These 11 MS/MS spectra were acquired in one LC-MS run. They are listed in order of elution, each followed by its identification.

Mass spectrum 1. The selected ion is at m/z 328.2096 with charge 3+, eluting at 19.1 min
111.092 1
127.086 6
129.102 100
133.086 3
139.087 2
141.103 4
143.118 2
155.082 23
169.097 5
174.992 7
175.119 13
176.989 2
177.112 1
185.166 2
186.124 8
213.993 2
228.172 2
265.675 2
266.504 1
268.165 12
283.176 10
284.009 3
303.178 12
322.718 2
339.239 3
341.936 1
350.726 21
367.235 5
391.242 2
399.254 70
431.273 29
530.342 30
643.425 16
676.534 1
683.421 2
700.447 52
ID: GKPGLVKQR
Estimated probability: 99%
Backbone bonds with an ion: 7 of 8
Stretches of unproven order: G1-K2
Matched peaks:
111.092 1 ?
127.086 6 internal PG-CO
129.102 100 ?
133.086 3 b3-H2O++
139.087 2 ?
141.103 4 ?
143.118 2 ?
155.082 23 internal PG
169.097 5 b2-NH3
174.992 7 ?
175.119 13 y1
176.989 2 ?
177.112 1 ?
185.166 2 ?
186.124 8 b2
213.993 2 ?
228.172 2 internal VK
265.675 2 y4++
266.504 1 y7+++
268.165 12 b6-NH3++
283.176 10 b3
284.009 3 ?
303.178 12 y2
322.718 2 ?
339.239 3 ?
341.936 1 ?
350.726 21 y6++
367.235 5 internal PGLV
391.242 2 ?
399.254 70 y7++
431.273 29 y3
530.342 30 y4
643.425 16 y5
676.534 1 ?
683.421 2 y6-NH3
700.447 52 y6

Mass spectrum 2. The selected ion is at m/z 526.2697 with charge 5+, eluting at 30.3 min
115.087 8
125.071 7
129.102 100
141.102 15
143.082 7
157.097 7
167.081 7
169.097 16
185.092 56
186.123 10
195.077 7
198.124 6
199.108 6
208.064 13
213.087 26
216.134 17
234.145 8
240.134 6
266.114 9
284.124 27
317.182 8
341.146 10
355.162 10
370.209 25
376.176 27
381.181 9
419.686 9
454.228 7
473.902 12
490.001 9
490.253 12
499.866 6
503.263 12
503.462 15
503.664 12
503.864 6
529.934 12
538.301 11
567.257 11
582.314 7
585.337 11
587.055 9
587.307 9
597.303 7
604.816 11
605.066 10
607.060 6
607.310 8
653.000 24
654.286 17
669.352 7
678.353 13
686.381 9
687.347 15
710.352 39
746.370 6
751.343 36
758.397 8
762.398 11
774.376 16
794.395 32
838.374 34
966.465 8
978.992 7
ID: DPAATSKPSGKPAPENLKSPSWM[Oxidation]SK
Estimated probability: 99%
Backbone bonds with an ion: 15 of 24
Stretches of unproven order: T5-K7, P8-K11, P12-A13, P14-E15, N16-L17, S24-K25
Matched peaks:
115.087 8 internal AA-CO
125.071 7 ?
129.102 100 y1-H2O
141.102 15 internal PA-CO
143.082 7 internal AA
157.097 7 ?
167.081 7 ?
169.097 16 internal PA
185.092 56 a2
186.123 10 internal GK
195.077 7 b2-H2O
198.124 6 ?
199.108 6 ?
208.064 13 ?
213.087 26 b2
216.134 17 y2-H2O
234.145 8 y2
240.134 6 internal PAA
266.114 9 b3-H2O
284.124 27 b3
317.182 8 y3-CH4SO
341.146 10 internal PEN
355.162 10 b4
370.209 25 internal KPSG
376.176 27 y6++
381.181 9 y3
419.686 9 y7++
454.228 7 internal PENL
473.902 12 y12+++
490.001 9 ?
490.253 12 ?
499.866 6 ?
503.263 12 y24^5
503.462 15 y24^5 isotope
503.664 12 y24^5 2nd isotope
503.864 6 y24^5 3rd isotope
529.934 12 y14+++
538.301 11 internal PSGKPA
567.257 11 y4
582.314 7 ?
585.337 11 ?
587.055 9 ?
587.307 9 ?
597.303 7 y10++
604.816 11 b13++
605.066 10 ?
607.060 6 ?
607.310 8 ?
653.000 24 y18+++
654.286 17 y5
669.352 7 internal PENLKS
678.353 13 y12-CH4SO++
686.381 9 ?
687.347 15 y6-CH4SO
710.352 39 y12++
746.370 6 ?
751.343 36 y6
758.397 8 y21+++
762.398 11 y14-CH4SO++
774.376 16 y7-CH4SO
794.395 32 y14++
838.374 34 y7
966.465 8 y8
978.992 7 y18++

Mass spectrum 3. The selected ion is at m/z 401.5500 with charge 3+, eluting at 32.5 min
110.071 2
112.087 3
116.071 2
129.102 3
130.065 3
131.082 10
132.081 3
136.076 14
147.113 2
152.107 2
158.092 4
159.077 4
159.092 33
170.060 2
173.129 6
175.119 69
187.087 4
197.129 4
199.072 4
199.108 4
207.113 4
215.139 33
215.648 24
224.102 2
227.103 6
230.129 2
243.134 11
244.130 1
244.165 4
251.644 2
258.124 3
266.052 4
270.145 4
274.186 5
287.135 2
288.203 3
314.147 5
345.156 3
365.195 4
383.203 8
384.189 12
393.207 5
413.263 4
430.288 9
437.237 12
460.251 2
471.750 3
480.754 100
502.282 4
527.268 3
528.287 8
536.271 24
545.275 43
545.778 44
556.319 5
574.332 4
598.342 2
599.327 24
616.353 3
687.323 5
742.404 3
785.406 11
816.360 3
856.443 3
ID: LESAWADRVR
Estimated probability: 99%
Backbone bonds with an ion: 7 of 9
Stretches of unproven order: A4-W5, A6-D7
Matched peaks:
110.071 2 ?
112.087 3 R-NH3 immonium
116.071 2 ?
129.102 3 ?
130.065 3 ?
131.082 10 internal SA-CO
132.081 3 ?
136.076 14 ?
147.113 2 ?
152.107 2 ?
158.092 4 y1-NH3
159.077 4 internal SA
159.092 33 W immonium
170.060 2 ?
173.129 6 ?
175.119 69 y1
187.087 4 ?
197.129 4 ?
199.072 4 ?
199.108 4 ?
207.113 4 ?
215.139 33 a2
215.648 24 y3++
224.102 2 ?
227.103 6 ?
230.129 2 internal AW-CO
243.134 11 b2
244.130 1 ?
244.165 4 ?
251.644 2 ?
258.124 3 internal AW
266.052 4 ?
270.145 4 ?
274.186 5 y2
287.135 2 ?
288.203 3 ?
314.147 5 ?
345.156 3 internal SAW
365.195 4 ?
383.203 8 ?
384.189 12 ?
393.207 5 y6-NH3++
413.263 4 y3-NH3
430.288 9 y3
437.237 12 y7++
460.251 2 ?
471.750 3 y8-H2O++
480.754 100 y8++
502.282 4 ?
527.268 3 ?
528.287 8 y4-NH3
536.271 24 y9-H2O++
545.275 43 y9++
545.778 44 y9++ isotope
556.319 5 ?
574.332 4 ?
598.342 2 y5-H2O
599.327 24 y5-NH3
616.353 3 y5
687.323 5 ?
742.404 3 ?
785.406 11 y6-NH3
816.360 3 ?
856.443 3 y7-NH3

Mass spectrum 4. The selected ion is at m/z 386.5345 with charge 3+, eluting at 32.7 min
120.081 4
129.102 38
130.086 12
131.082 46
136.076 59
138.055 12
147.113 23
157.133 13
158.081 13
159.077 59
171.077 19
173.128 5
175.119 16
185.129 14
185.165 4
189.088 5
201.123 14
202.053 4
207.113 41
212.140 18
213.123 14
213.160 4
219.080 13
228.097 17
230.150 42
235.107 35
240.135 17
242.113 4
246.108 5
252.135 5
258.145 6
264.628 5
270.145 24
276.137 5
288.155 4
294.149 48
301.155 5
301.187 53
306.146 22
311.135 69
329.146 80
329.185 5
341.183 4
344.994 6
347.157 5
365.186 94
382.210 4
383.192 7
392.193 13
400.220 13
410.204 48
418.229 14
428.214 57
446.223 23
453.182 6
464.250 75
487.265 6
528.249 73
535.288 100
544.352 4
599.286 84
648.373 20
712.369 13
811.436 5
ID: SASTVIAYAM[Oxidation]K
Estimated probability: 99%
Backbone bonds with an ion: 9 of 10
Stretches of unproven order: S1-A2
Matched peaks:
120.081 4 ?
129.102 38 y1-H2O
130.086 12 y1-NH3
131.082 46 a2
136.076 59 Y immonium
138.055 12 ?
147.113 23 y1
157.133 13 internal IA-CO
158.081 13 ?
159.077 59 b2
171.077 19 internal ST-H2O
173.128 5 internal TV-CO
175.119 16 ?
185.129 14 internal IA
185.165 4 internal VI-CO
189.088 5 internal ST
201.123 14 internal TV
202.053 4 ?
207.113 41 internal AY-CO
212.140 18 ?
213.123 14 ?
213.160 4 internal VI
219.080 13 internal AM[Oxidation]
228.097 17 b3-H2O
230.150 42 y2-CH4SO
235.107 35 internal AY
240.135 17 ?
242.113 4 ?
246.108 5 b3
252.135 5 ?
258.145 6 ?
264.628 5 y4++
270.145 24 internal STV-H2O
276.137 5 y2-H2O
288.155 4 internal STV
294.149 48 y2
301.155 5 ?
301.187 53 y3-CH4SO
306.146 22 internal AYA
311.135 69 ?
329.146 80 b4-H2O
329.185 5 ?
341.183 4 ?
344.994 6 ?
347.157 5 b4
365.186 94 y3
382.210 4 ?
383.192 7 ?
392.193 13 ?
400.220 13 ?
410.204 48 ?
418.229 14 a5
428.214 57 b5-H2O
446.223 23 b5
453.182 6 internal AYAM[Oxidation]
464.250 75 y4-CH4SO
487.265 6 ?
528.249 73 y4
535.288 100 y5-CH4SO
544.352 4 ?
599.286 84 y5
648.373 20 y6-CH4SO
712.369 13 y6
811.436 5 y7

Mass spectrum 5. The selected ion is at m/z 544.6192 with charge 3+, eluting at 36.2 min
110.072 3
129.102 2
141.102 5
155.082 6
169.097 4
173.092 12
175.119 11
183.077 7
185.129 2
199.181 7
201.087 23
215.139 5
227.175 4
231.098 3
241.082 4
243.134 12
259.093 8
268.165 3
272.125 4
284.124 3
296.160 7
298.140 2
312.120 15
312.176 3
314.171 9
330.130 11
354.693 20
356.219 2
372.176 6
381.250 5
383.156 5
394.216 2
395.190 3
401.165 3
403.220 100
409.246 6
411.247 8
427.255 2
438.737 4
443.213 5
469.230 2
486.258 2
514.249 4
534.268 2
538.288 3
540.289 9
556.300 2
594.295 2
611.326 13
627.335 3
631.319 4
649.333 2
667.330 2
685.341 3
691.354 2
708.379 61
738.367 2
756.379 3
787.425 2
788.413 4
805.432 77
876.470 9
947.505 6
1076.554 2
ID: EALLEEAAPPAEVHR
Estimated probability: 99%
Backbone bonds with an ion: 13 of 14
Stretches of unproven order: E1-A2
Matched peaks:
110.072 3 H immonium
129.102 2 ?
141.102 5 internal AP-CO
155.082 6 ?
169.097 4 internal AP
173.092 12 a2
175.119 11 y1
183.077 7 b2-H2O
185.129 2 internal AL
199.181 7 internal LL-CO
201.087 23 b2
215.139 5 internal LE-CO
227.175 4 internal LL
231.098 3 internal EE-CO
241.082 4 internal EE-H2O
243.134 12 internal LE
259.093 8 internal EE
268.165 3 ?
272.125 4 internal EAA
284.124 3 ?
296.160 7 b3-H2O
298.140 2 internal PAE
312.120 15 internal EEA-H2O
312.176 3 y2
314.171 9 b3
330.130 11 internal EEA
354.693 20 y6++
356.219 2 internal LLE
372.176 6 internal LEE
381.250 5 ?
383.156 5 ?
394.216 2 y3-NH3
395.190 3 internal PPAE
401.165 3 internal EEAA
403.220 100 y7++
409.246 6 b4-H2O
411.247 8 y3
427.255 2 b4
438.737 4 y8++
443.213 5 internal LEEA
469.230 2 ?
486.258 2 ?
514.249 4 ?
534.268 2 internal PAEVH
538.288 3 b5-H2O
540.289 9 y4
556.300 2 b5
594.295 2 y5-NH3
611.326 13 y5
627.335 3 ?
631.319 4 internal PPAEVH
649.333 2 ?
667.330 2 b6-H2O
685.341 3 b6
691.354 2 y6-NH3
708.379 61 y6
738.367 2 b7-H2O
756.379 3 b7
787.425 2 y7-H2O
788.413 4 y7-NH3
805.432 77 y7
876.470 9 y8
947.505 6 y9
1076.554 2 y10

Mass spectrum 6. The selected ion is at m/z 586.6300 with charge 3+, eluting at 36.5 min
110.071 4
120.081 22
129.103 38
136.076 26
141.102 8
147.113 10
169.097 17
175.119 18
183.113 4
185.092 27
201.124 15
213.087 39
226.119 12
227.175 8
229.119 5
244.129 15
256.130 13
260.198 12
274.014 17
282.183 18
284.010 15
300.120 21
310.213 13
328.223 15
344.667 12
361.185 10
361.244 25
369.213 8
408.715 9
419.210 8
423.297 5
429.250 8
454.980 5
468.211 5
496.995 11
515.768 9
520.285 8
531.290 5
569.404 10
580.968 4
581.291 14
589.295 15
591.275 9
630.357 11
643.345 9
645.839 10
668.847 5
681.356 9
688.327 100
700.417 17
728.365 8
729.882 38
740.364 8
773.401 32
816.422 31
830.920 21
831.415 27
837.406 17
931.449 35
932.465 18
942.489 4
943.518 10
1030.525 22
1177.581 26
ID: PDSPALFVDKPTEGER
Estimated probability: 99%
Backbone bonds with an ion: 13 of 15
Stretches of unproven order: T12-E13, G14-E15
Matched peaks:
110.071 4 ?
120.081 22 F immonium
129.103 38 ?
136.076 26 ?
141.102 8 internal PA-CO
147.113 10 ?
169.097 17 internal PA
175.119 18 y1
183.113 4 ?
185.092 27 a2
201.124 15 ?
213.087 39 b2
226.119 12 ?
227.175 8 ?
229.119 5 ?
244.129 15 internal DK
256.130 13 internal SPA
260.198 12 ?
274.014 17 ?
282.183 18 internal PAL
284.010 15 ?
300.120 21 b3
310.213 13 ?
328.223 15 ?
344.667 12 y6++
361.185 10 y3
361.244 25 ?
369.213 8 internal SPAL
408.715 9 y7++
419.210 8 ?
423.297 5 ?
429.250 8 internal PALF
454.980 5 ?
468.211 5 b5
496.995 11 ?
515.768 9 y9++
520.285 8 ?
531.290 5 ?
569.404 10 ?
580.968 4 ?
581.291 14 b6
589.295 15 y10++
591.275 9 y5
630.357 11 ?
643.345 9 internal PALFVD
645.839 10 y11++
668.847 5 ?
681.356 9 y12++
688.327 100 y6
700.417 17 ?
728.365 8 b7
729.882 38 y13++
740.364 8 ?
773.401 32 y14++
816.422 31 y7
830.920 21 y15++
831.415 27 y15++ isotope
837.406 17 ?
931.449 35 y8
932.465 18 ?
942.489 4 ?
943.518 10 ?
1030.525 22 y9
1177.581 26 y10

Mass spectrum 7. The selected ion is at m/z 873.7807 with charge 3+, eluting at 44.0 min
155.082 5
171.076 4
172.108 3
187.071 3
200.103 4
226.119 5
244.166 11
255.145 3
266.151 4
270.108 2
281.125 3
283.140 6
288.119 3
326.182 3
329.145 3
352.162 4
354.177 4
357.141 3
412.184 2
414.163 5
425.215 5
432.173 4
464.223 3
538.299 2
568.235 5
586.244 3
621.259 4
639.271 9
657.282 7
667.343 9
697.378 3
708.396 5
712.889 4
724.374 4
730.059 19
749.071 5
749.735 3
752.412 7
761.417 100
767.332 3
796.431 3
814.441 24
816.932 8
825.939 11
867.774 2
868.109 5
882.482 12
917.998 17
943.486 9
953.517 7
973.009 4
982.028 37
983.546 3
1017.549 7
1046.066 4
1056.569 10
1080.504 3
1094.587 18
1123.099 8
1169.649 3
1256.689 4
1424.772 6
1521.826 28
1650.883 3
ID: ADTSGPGAGAALEPPASLLEPSRETPK
Estimated probability: 99%
Backbone bonds with an ion: 19 of 26
Stretches of unproven order: A1-D2, P15-A16, P21-T25, P26-K27
Matched peaks:
155.082 5 internal GP
171.076 4 ?
172.108 3 ?
187.071 3 b2
200.103 4 internal AGA
226.119 5 internal PGA
244.166 11 y2
255.145 3 ?
266.151 4 internal PPA
270.108 2 b3-H2O
281.125 3 ?
283.140 6 internal GPGA
288.119 3 b3
326.182 3 ?
329.145 3 ?
352.162 4 ?
354.177 4 internal PGAGA
357.141 3 b4-H2O
412.184 2 ?
414.163 5 b5-H2O
425.215 5 internal PGAGAA
432.173 4 b5
464.223 3 ?
538.299 2 ?
568.235 5 b7-H2O
586.244 3 b7
621.259 4 ?
639.271 9 b8-H2O
657.282 7 b8
667.343 9 ?
697.378 3 ?
708.396 5 ?
712.889 4 y13++
724.374 4 ?
730.059 19 ?
749.071 5 ?
749.735 3 ?
752.412 7 y14-H2O++
761.417 100 y14++
767.332 3 b10-H2O
796.431 3 y7-H2O
814.441 24 y7
816.932 8 y15-H2O++
825.939 11 y15++
867.774 2 precursor-H2O+++
868.109 5 precursor-NH3+++
882.482 12 y16++
917.998 17 y17++
943.486 9 y8
953.517 7 y18++
973.009 4 ?
982.028 37 y19++
983.546 3 ?
1017.549 7 y20++
1046.066 4 y21++
1056.569 10 y9
1080.504 3 b13-H2O
1094.587 18 y22++
1123.099 8 y23++
1169.649 3 y10
1256.689 4 y11
1424.772 6 y13
1521.826 28 y14
1650.883 3 y15

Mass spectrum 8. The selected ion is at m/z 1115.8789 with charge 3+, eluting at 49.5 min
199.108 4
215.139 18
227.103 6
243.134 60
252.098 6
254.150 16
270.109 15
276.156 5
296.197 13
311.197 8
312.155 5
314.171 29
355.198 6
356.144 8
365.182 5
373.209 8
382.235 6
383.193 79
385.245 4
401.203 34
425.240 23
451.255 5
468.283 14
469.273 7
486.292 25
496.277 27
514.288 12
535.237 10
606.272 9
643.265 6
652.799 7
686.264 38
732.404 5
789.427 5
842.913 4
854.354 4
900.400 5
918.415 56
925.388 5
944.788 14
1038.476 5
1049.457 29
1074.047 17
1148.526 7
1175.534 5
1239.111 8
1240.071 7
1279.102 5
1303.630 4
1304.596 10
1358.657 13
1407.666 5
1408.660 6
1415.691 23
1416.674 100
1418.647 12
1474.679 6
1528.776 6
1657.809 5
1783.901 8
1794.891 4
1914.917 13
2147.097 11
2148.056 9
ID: LEASIPEESQDPAALHELGPLVMPSQAGSDEK
Estimated probability: 99%
Backbone bonds with an ion: 18 of 31
Stretches of unproven order: L1-E2, P6-E7, S9-D11, P12-L15, P20-L21, P24-Q26, G28-D30, E31-K32
Matched peaks:
199.108 4 internal PE-CO
215.139 18 a2
227.103 6 internal PE
243.134 60 b2
252.098 6 ?
254.150 16 ?
270.109 15 ?
276.156 5 y2
296.197 13 ?
311.197 8 ?
312.155 5 ?
314.171 29 b3
355.198 6 ?
356.144 8 internal PEE
365.182 5 ?
373.209 8 a4
382.235 6 ?
383.193 79 b4-H2O
385.245 4 ?
401.203 34 b4
425.240 23 ?
451.255 5 ?
468.283 14 ?
469.273 7 ?
486.292 25 a5
496.277 27 b5-H2O
514.288 12 b5
535.237 10 y5
606.272 9 y6
643.265 6 ?
652.799 7 ?
686.264 38 internal PEESQD
732.404 5 ?
789.427 5 ?
842.913 4 ?
854.354 4 ?
900.400 5 y9-H2O
918.415 56 y9
925.388 5 ?
944.788 14 ?
1038.476 5 ?
1049.457 29 y10
1074.047 17 y21++
1148.526 7 y11
1175.534 5 ?
1239.111 8 y24++
1240.071 7 ?
1279.102 5 ?
1303.630 4 y25++
1304.596 10 ?
1358.657 13 y13
1407.666 5 y27-H2O++
1408.660 6 ?
1415.691 23 y14
1416.674 100 y27++
1418.647 12 ?
1474.679 6 ?
1528.776 6 y15
1657.809 5 y16
1783.901 8 ?
1794.891 4 y17
1914.917 13 ?
2147.097 11 y21
2148.056 9 ?

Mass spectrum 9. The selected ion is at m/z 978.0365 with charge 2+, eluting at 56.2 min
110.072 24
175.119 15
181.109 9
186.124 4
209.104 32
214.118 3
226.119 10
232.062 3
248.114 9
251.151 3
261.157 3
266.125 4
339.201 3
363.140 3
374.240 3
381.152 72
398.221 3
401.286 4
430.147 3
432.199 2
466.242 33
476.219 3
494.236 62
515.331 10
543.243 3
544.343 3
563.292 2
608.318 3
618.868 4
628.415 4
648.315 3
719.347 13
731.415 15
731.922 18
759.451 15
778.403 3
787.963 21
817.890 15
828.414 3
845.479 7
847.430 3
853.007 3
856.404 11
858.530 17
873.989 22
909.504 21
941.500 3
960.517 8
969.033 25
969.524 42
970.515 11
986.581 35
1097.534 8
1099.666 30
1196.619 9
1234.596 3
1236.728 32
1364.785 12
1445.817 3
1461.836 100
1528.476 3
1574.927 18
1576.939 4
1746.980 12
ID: HAGDLPQHLQVMINLLR
Estimated probability: 99%
Backbone bonds with an ion: 15 of 16
Stretches of unproven order: none
Matched peaks:
110.072 24 H immonium
175.119 15 y1
181.109 9 a2
186.124 4 ?
209.104 32 b2
214.118 3 ?
226.119 10 internal PQ
232.062 3 ?
248.114 9 b3-H2O
251.151 3 internal HL
261.157 3 ?
266.125 4 b3
339.201 3 internal LPQ
363.140 3 b4-H2O
374.240 3 ?
381.152 72 b4
398.221 3 ?
401.286 4 y3
430.147 3 ?
432.199 2 ?
466.242 33 a5
476.219 3 ?
494.236 62 b5
515.331 10 y4
543.243 3 ?
544.343 3 ?
563.292 2 ?
608.318 3 ?
618.868 4 y10++
628.415 4 y5
648.315 3 ?
719.347 13 b7
731.415 15 y12++
731.922 18 y12++ isotope
759.451 15 y6
778.403 3 ?
787.963 21 y13++
817.890 15 ?
828.414 3 a8
845.479 7 y14++
847.430 3 ?
853.007 3 ?
856.404 11 b8
858.530 17 y7
873.989 22 y15++
909.504 21 y16++
941.500 3 ?
960.517 8 ?
969.033 25 precursor-H2O++
969.524 42 precursor-NH3++
970.515 11 ?
986.581 35 y8
1097.534 8 ?
1099.666 30 y9
1196.619 9 b11
1234.596 3 ?
1236.728 32 y10
1364.785 12 y11
1445.817 3 ?
1461.836 100 y12
1528.476 3 ?
1574.927 18 y13
1576.939 4 ?
1746.980 12 y15

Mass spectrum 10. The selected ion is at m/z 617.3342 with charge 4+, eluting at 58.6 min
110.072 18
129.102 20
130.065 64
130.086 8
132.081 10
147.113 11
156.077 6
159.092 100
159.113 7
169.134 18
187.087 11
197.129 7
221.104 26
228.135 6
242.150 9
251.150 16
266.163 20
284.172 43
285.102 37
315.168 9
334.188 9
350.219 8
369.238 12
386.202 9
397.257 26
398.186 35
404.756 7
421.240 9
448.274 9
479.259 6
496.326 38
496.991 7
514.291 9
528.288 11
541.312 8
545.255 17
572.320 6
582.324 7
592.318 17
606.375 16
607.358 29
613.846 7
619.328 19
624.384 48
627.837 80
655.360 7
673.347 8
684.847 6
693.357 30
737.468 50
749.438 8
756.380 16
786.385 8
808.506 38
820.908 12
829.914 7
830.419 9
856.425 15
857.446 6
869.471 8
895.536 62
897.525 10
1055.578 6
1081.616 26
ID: M[Oxidation]HIFKPVSVQAMWSALQVLHK
Estimated probability: 99%
Backbone bonds with an ion: 17 of 20
Stretches of unproven order: M1-H2, P6-V7, S8-V9
Matched peaks:
110.072 18 H immonium
129.102 20 y1-H2O
130.065 64 ?
130.086 8 y1-NH3
132.081 10 ?
147.113 11 y1
156.077 6 ?
159.092 100 W immonium
159.113 7 ?
169.134 18 internal PV-CO
187.087 11 ?
197.129 7 internal PV
221.104 26 b2-CH4SO
228.135 6 internal VQ
242.150 9 internal LQ
251.150 16 internal HI
266.163 20 y2-H2O
284.172 43 y2
285.102 37 b2
315.168 9 internal SVQ
334.188 9 b3-CH4SO
350.219 8 internal VLH
369.238 12 y6++
386.202 9 internal SVQA
397.257 26 y3
398.186 35 b3
404.756 7 y7++
421.240 9 ?
448.274 9 y8++
479.259 6 ?
496.326 38 y4
496.991 7 ?
514.291 9 ?
528.288 11 b9++
541.312 8 y9++
545.255 17 b4
572.320 6 ?
582.324 7 internal PVSVQA
592.318 17 b10++
606.375 16 ?
607.358 29 y5-NH3
613.846 7 ?
619.328 19 b11-NH3++
624.384 48 y5
627.837 80 b11++
655.360 7 ?
673.347 8 b5
684.847 6 b12-NH3++
693.357 30 b12++
737.468 50 y6
749.438 8 ?
756.380 16 ?
786.385 8 ?
808.506 38 y7
820.908 12 b14-H2O++
829.914 7 b14++
830.419 9 b14++ isotope
856.425 15 b15-H2O++
857.446 6 ?
869.471 8 b7
895.536 62 y8
897.525 10 ?
1055.578 6 b9
1081.616 26 y9

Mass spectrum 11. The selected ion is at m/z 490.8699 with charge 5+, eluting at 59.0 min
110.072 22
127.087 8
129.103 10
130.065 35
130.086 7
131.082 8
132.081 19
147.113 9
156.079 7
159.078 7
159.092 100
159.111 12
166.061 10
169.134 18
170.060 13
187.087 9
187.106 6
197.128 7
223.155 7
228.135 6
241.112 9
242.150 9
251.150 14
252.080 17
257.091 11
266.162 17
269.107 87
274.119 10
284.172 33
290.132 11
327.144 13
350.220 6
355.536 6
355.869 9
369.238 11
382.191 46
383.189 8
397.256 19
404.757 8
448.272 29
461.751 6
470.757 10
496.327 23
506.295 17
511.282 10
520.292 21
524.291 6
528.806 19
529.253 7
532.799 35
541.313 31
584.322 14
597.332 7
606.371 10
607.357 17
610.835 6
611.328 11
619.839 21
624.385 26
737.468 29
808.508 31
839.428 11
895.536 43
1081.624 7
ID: MHIFKPVSVQAMWSALQVLHK
Estimated probability: 99%
Backbone bonds with an ion: 15 of 20
Stretches of unproven order: M1-H2, F4-S8
Matched peaks:
110.072 22 H immonium
127.087 8 ?
129.103 10 y1-H2O
130.065 35 ?
130.086 7 y1-NH3
131.082 8 internal SA-CO
132.081 19 ?
147.113 9 y1
156.079 7 ?
159.078 7 internal SA
159.092 100 W immonium
159.111 12 internal VS-CO
166.061 10 ?
169.134 18 internal PV-CO
170.060 13 ?
187.087 9 ?
187.106 6 internal VS
197.128 7 internal PV
223.155 7 internal HI-CO
228.135 6 internal VQ
241.112 9 a2
242.150 9 internal LQ
251.150 14 internal HI
252.080 17 ?
257.091 11 ?
266.162 17 y2-H2O
269.107 87 b2
274.119 10 internal WS
284.172 33 y2
290.132 11 ?
327.144 13 ?
350.220 6 internal VLH
355.536 6 ?
355.869 9 ?
369.238 11 y6++
382.191 46 b3
383.189 8 ?
397.256 19 y3
404.757 8 y7++
448.272 29 y8++
461.751 6 b8-H2O++
470.757 10 b8++
496.327 23 y4
506.295 17 ?
511.282 10 b9-H2O++
520.292 21 b9++
524.291 6 ?
528.806 19 ?
529.253 7 ?
532.799 35 y9-NH3++
541.313 31 y9++
584.322 14 b10++
597.332 7 ?
606.371 10 ?
607.357 17 y5-NH3
610.835 6 b11-H2O++
611.328 11 b11-NH3++
619.839 21 b11++
624.385 26 y5
737.468 29 y6
808.508 31 y7
839.428 11 ?
895.536 43 y8
1081.624 7 y9

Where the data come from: Sample origin: Homo sapiens. Enzymatic digestion was performed using trypsin. Fragmentation technique: HCD.